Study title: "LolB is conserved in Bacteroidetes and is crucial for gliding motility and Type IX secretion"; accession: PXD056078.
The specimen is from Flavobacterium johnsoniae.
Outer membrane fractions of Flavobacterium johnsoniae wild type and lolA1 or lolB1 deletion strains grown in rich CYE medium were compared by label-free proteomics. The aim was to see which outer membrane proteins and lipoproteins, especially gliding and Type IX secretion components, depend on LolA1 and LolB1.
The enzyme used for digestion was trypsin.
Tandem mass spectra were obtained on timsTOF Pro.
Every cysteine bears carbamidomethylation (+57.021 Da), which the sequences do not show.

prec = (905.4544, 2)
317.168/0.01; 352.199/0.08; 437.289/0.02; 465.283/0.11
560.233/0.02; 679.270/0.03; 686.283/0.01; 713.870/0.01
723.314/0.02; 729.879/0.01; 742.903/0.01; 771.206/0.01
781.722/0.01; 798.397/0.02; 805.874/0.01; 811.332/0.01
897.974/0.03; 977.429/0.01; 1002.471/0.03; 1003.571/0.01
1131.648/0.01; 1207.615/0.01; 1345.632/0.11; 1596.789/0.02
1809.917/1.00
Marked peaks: b(3) 352.199 | a(4) 437.289 | b(4) 465.283 | y(5) 679.270 | y(13)++ 729.879 | y(14)++ 798.397 | y(8) 977.429 | b(11) 1131.648 | y(12) 1345.632 | parent 1809.917
Hits: {"LTHIPTGLVAQCQDEK": "90%"}
Chemical formula: C77H128N22O26S
Error: -8.2 ppm
Matched intensity: 86%
Bonds covered: 5 of 15
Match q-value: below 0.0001
Residues the ladder does not order: L1-T2, P5-L8, V9-Q11, C12-K16